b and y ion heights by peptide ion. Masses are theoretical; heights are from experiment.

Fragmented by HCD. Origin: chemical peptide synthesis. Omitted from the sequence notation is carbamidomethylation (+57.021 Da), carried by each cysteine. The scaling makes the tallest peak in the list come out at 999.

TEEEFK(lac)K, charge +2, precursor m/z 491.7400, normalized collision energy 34
147.113	341	y1
231.098	677	b2
347.229	691	y2
360.140	49	b3
489.183	15	b4
494.297	543	y3
623.340	329	y4
752.383	999	y5
881.425	213	y6

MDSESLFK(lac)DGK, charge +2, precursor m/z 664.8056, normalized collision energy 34
147.113	398	y1
204.134	364	y2
247.075	721	b2
319.161	502	y3
334.107	228	b3
463.149	39	b4
519.277	703	y4
591.753	86	b10++
666.346	999	y5
779.430	469	y6
866.462	989	y7
995.504	226	y8
1082.536	716	y9
1197.563	439	y10

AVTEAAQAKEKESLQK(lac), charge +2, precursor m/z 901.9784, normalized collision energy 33
171.113	117	b2
272.160	166	b3
347.193	999	y2
401.203	344	b4
460.277	809	y3
472.240	319	b5
531.295	164	y8++
543.277	135	b6
671.336	84	b7
672.344	177	b13++
742.373	105	b8
1343.680	95	b13

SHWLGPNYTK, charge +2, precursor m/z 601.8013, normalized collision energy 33
147.113	84	y1
225.098	999	b2
248.160	70	y2
411.178	378	b3
411.224	48	y3
478.225	10	b8++
524.262	63	b4
525.267	34	y4
558.285	54	y9++
581.283	36	b5
622.320	95	y5
679.341	368	y6
792.425	234	y7
955.442	22	b8
978.504	419	y8

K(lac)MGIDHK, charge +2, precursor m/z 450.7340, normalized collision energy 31
147.113	999	y1
284.172	782	y2
332.164	153	b2
389.185	199	b3
399.199	194	y3
502.269	22	b4
512.283	67	y4
569.304	885	y5
617.296	135	b5
700.345	408	y6
754.355	129	b6

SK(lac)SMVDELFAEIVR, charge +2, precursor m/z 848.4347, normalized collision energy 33
175.119	999	y1
274.187	80	y2
288.155	394	b2
375.187	355	b3
387.271	107	y3
506.228	113	b4
587.351	225	y5
734.420	328	y6
847.504	167	y7
976.546	374	y8
1091.573	612	y9
1190.642	422	y10
1321.682	151	y11
1408.714	779	y12

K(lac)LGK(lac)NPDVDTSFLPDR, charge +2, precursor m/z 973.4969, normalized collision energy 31
175.119	546	y1
290.146	28	y2
314.207	342	b2
371.229	320	b3
387.199	592	y3
500.283	195	y4
525.267	31	y9++
571.345	237	b4
647.351	70	y5
650.325	106	b11++
685.388	160	b5
734.383	59	y6
780.401	20	b13++
835.431	324	y7
873.439	49	y15++
897.468	33	b7
950.458	296	y8
996.536	37	b8
1049.526	205	y9
1111.563	6	b9
1261.606	999	y11
1299.643	6	b11
1375.649	361	y12
1575.765	29	y13
1632.786	173	y14
1745.870	31	y15

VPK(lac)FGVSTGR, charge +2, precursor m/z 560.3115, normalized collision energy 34
175.119	121	y1
197.128	80	b2
232.140	15	y2
333.188	27	y3
397.245	212	b3
420.220	97	y4
462.251	41	y8++
510.777	999	y9++
519.289	41	y5
544.313	16	b4
576.310	455	y6
601.334	17	b5
700.403	9	b6
723.378	879	y7
923.495	451	y8
1020.547	130	y9

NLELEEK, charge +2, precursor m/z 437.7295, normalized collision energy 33
147.113	736	y1
228.134	332	b2
276.155	816	y2
357.177	139	b3
405.198	383	y3
518.282	910	y4
647.325	999	y5
760.409	211	y6

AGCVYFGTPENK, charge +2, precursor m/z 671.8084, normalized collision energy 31
129.066	79	b2
147.113	338	y1
261.156	290	y2
289.096	880	b3
323.164	28	y6++
388.165	131	b4
390.198	19	y3
487.251	999	y4
588.299	137	y5
636.290	59	y11++
645.320	378	y6
698.297	9	b6
792.389	407	y7
856.366	34	b8
955.452	516	y8
1054.520	136	y9
1271.573	3	y11